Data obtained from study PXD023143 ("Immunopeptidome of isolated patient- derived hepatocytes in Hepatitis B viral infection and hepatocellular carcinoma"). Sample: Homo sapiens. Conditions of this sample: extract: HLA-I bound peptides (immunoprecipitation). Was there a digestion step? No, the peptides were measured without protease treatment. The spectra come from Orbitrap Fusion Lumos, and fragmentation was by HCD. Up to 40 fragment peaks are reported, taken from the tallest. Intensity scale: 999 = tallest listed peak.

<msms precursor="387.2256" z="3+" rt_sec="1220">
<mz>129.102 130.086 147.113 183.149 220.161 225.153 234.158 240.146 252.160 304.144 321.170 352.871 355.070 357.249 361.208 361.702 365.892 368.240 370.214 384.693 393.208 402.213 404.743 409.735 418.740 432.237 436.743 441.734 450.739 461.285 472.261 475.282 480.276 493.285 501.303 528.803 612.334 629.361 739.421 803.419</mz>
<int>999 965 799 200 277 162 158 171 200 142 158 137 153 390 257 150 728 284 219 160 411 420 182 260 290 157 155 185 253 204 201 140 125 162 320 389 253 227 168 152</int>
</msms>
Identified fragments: 147.113 y1 +K; 357.249 y3 +PL; 501.303 y5 +GS; 629.361 y6 +Q; 304.144 b2 +RM[Oxidation]; 432.237 b3 +K; 803.419 b7; 402.213 b7++; 450.739 b8++ +P; 129.102 y1-H2O; 130.086 y1-NH3; 612.334 y6-NH3; 240.146 b2-CH4SO; 368.240 b3-CH4SO; 739.421 b7-CH4SO; 393.208 b7-H2O++; 441.734 b8-H2O++; 365.892 precursor-CH4SO+++
What it could be: {"RM[Oxidation]KVQGSPLK": "99%"}
Formula: C49H90N16O14S | Precursor mass error: +0.6 ppm | Share of listed intensity explained: 62% | Backbone bonds with an ion: 7 of 9 | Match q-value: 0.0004 | Order taken from the database: R1-M2, G6-S7